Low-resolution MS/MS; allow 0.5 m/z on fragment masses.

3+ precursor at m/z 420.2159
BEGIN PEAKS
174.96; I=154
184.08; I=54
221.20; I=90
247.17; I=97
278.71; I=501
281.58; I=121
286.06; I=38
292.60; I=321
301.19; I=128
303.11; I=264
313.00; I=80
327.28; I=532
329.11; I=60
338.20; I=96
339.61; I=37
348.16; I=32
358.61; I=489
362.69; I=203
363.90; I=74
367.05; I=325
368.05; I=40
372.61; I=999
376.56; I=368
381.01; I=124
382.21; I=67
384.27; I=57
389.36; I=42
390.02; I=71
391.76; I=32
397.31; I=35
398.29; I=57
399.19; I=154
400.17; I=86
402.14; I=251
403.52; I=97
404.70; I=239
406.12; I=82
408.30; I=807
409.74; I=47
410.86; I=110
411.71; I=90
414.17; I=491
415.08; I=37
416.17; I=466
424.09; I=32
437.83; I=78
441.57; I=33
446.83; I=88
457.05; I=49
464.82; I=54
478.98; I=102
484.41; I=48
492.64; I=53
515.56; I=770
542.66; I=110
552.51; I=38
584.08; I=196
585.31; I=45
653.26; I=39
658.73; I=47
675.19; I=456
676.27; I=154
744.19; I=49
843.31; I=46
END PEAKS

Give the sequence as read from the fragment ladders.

Charge 3+ and m/z 420.2159 put the neutral mass of the precursor at 1257.626 Da.

y series | from C-terminus | start H2O + H+ (19.018):
y1 174.96: +155.94 = R
y2 303.11: +128.15 = Q
y3 416.17: +113.06 = L/I
y5 675.19: +259.02 = perhaps C(+57.02) + V, or M + Q (order unknown)
Between the last y ion and the whole peptide (MH+): 583.44 = residues not identified by this step

b series read N-terminus first; origin at a proton (1.007):
b1 367.05: +366.04 = H with the terminal +229.16
b2 424.09: +57.04 = G
b3 584.08: +159.99 = C(+57.02)
b4 744.19: +160.11 = C(+57.02)
b5 843.31: +99.12 = V
MH+ - H2O - last b ion: 397.31 = residues not identified by this step

The peptide assignment is (+229.16)-HGC(+57.02)C(+57.02)VLQR, for which the calculated mass is 1257.627 Da. The steps do not tell L from I, so the letters chosen there are not shown by the ladders.

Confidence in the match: very strong
Peak assignments: {"174.96": "y1", "184.08": "b1 2+", "286.06": "y2-NH3", "292.60": "b3 2+", "303.11": "y2", "338.20": "y5 2+", "367.05": "b1", "368.05": "b1 isotope", "372.61": "b4 2+", "399.19": "y3-NH3", "406.12": "b2-H2O", "414.17": "prec-H2O 3+", "416.17": "y3", "424.09": "b2", "446.83": "y7 2+", "478.98": "b6 2+", "542.66": "b7 2+", "584.08": "b3", "675.19": "y5", "676.27": "y5 isotope", "744.19": "b4", "843.31": "b5"}